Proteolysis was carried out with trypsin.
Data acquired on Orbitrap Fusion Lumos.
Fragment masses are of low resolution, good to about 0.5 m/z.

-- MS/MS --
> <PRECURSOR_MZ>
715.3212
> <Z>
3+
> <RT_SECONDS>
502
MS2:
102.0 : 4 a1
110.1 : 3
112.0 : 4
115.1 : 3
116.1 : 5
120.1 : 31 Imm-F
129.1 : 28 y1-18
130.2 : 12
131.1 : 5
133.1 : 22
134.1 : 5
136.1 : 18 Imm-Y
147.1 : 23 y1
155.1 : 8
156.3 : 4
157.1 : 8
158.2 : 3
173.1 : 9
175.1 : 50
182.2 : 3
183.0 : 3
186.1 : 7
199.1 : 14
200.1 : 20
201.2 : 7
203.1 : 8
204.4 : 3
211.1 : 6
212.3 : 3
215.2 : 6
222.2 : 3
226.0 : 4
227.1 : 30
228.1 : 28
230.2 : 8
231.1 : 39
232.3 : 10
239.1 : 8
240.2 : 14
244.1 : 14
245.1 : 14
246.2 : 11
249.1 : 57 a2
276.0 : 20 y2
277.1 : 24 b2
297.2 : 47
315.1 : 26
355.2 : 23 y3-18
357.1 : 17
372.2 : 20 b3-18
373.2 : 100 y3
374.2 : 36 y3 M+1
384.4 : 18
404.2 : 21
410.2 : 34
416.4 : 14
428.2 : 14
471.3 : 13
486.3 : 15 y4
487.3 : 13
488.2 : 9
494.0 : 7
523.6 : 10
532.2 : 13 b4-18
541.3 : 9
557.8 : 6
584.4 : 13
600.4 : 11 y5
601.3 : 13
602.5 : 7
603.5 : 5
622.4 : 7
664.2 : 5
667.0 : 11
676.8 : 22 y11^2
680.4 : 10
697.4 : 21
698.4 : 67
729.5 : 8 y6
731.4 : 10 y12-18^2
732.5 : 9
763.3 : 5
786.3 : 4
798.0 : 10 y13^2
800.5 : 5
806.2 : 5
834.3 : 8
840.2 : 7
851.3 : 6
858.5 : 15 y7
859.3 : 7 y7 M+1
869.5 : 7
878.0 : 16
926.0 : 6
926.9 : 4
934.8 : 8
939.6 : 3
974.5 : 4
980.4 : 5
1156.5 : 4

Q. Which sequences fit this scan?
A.
1. EFLC(+57.02)DQKYSDEENLPEK (confident)